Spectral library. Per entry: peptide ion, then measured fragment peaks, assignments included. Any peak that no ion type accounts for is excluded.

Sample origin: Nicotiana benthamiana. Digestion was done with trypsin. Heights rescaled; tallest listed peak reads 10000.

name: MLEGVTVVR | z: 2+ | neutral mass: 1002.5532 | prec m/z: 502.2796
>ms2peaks
374.1740   989 b3
380.2220   456 y7^2
474.3050   1210 y4
573.3770   843 y5
630.3890   1487 y6
759.4320   10000 y7
854.5060   497 y8-H2O
872.5220   3120 y8
ID confidence: 99%

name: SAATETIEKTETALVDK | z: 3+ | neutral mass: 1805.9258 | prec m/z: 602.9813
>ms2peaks
331.1620   147 b4
460.2010   303 b5
545.3250   184 y5
596.9810   979 precursor-H2O^3
646.3700   166 y6
816.4340   607 y15-NH3^2
824.9490   163 y15^2
860.4510   310 y16^2
876.4580   219 y8
1133.5950   231 y10
1476.7750   1948 y13
1577.8350   3181 y14
1806.9260   10000 precursor
ID confidence: 99%

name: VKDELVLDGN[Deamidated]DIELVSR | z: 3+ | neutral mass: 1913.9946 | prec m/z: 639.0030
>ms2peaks
229.1180   783 int LD
361.2150   1320 y3
456.7570   1583 b8^2
474.3020   3801 y4
551.2580   816 y10-NH3^2
567.3230   1055 b5-H2O
585.3230   2333 b5
603.3410   2003 y5
607.8020   1113 y11-NH3^2
616.3090   2374 y11^2
633.3280   5674 precursor-NH3^3
684.3880   5903 b6
698.4060   750 y6-H2O
716.4370   3247 y6
721.3660   1550 b13^2
797.4800   1616 b7
831.4620   973 y7
1118.5190   1755 y10
1914.9910   10000 precursor
ID confidence: 95%